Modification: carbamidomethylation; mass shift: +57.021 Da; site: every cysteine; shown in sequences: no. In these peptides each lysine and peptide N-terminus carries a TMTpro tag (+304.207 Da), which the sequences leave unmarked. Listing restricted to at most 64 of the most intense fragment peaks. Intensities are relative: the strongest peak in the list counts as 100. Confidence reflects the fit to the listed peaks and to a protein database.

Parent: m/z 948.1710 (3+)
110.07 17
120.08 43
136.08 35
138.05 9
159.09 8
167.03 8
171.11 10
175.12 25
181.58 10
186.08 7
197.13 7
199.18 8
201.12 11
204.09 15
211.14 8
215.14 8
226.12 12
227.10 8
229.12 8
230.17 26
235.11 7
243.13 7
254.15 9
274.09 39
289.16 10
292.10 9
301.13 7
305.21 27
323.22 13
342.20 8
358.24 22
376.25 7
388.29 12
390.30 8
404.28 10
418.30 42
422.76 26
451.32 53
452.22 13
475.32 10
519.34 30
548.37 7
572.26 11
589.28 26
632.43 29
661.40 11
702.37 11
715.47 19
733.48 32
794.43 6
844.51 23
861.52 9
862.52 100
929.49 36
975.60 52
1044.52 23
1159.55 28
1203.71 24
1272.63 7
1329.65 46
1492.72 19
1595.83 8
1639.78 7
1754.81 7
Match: LTLTELIDFYGIDDNLLHYNR
Reliability: 0.99
Chemical formula: C124[13C]7H201N29[15N]2O39
Precursor mass error: +1.3 ppm
Organism: Mus musculus
Order not shown by the fragments: N15-L16
Peak labels: 175.12 y1 +R | 289.16 y2 +N | 452.22 y3 +Y | 589.28 y4 +H | 702.37 y5 +L | 929.49 y7 +NL | 1044.52 y8 +D | 1159.55 y9 +D | 1272.63 y10 +I | 1329.65 y11 +G | 1492.72 y12 +Y | 1639.78 y13 +F | 1754.81 y14 +D | 418.30 b1 +L | 519.34 b2 +T | 632.43 b3 +L | 733.48 b4 +T | 862.52 b5 +E | 975.60 b6 +L | 1203.71 b8 +ID | 572.26 y4-NH3 | 715.47 b4-H2O | 844.51 b5-H2O | 390.30 a1 | 171.11 internal GI | 197.13 internal TL-H2O | 201.12 internal ID-CO | 215.14 internal TL | 229.12 internal ID | 243.13 internal EL | 301.13 internal HY | 342.20 internal LID | 110.07 H immonium | 120.08 F immonium | 136.08 Y immonium | 305.21 cleaved tag

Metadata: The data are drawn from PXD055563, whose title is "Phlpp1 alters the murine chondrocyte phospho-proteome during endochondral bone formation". The sample was sourced from Mus musculus. Sample details: material: chondrocytes; extract: total protein (unenriched); fraction: 01. The digesting enzyme was trypsin. Spectra from Orbitrap Fusion Lumos.